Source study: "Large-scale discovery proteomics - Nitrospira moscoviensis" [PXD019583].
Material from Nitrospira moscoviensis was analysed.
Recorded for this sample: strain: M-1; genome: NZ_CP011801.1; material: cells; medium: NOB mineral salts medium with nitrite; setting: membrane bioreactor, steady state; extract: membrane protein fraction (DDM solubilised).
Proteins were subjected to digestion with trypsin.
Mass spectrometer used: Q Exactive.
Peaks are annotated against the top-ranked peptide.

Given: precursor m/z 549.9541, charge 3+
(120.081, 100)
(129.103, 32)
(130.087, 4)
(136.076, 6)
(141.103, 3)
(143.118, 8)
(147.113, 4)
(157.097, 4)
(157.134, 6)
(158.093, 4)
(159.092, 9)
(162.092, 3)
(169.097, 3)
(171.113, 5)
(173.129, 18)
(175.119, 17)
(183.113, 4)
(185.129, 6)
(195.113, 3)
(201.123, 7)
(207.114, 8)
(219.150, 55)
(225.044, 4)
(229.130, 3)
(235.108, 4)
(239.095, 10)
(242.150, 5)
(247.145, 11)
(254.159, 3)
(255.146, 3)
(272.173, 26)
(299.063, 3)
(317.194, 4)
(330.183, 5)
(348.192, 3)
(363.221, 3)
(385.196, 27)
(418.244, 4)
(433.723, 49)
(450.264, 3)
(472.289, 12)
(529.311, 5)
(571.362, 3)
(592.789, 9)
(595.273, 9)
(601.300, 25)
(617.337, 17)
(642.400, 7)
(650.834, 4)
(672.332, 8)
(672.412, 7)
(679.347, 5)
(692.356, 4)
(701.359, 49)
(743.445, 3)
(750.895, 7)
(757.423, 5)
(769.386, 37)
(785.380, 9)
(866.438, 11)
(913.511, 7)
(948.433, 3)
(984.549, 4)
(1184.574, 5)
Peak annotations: 120.081 = Imm-F, 158.093 = y1-NH3, 173.129 = internal-VT-CO, 175.119 = y1, 183.113 = internal-VT-H2O, 201.123 = internal-VT, 219.150 = a2, 247.145 = b2, 254.159 = internal-PR, 317.194 = y3, 330.183 = b3-H2O, 348.192 = b3, 418.244 = y4, 592.789 = y11-NH3(2+), 601.300 = y11(2+), 617.337 = y6, 650.834 = y12(2+), 692.356 = y13-H2O(2+), 701.359 = y13(2+), 750.895 = y14(2+), 948.433 = y9, 1184.574 = y11-NH3
Shortlist:
- FVTVPRDTDAQTAAR - 0.99
Modified residues: none | Molecular formula: C70H114N22O24 | Monoisotopic mass: 1646.8376 Da | Mass error: +1.7 ppm | Intensity explained: 49% | Bonds covered: 9 of 14 | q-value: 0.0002 | Source protein: CBS domain-containing protein (NITMOv2_1775, A0A0K2GB69) | Position in protein: 14-28 | Precursor neutral mass: 1646.840 Da | Stretches of unproven order: P5-R6, D7-D9, A10-Q11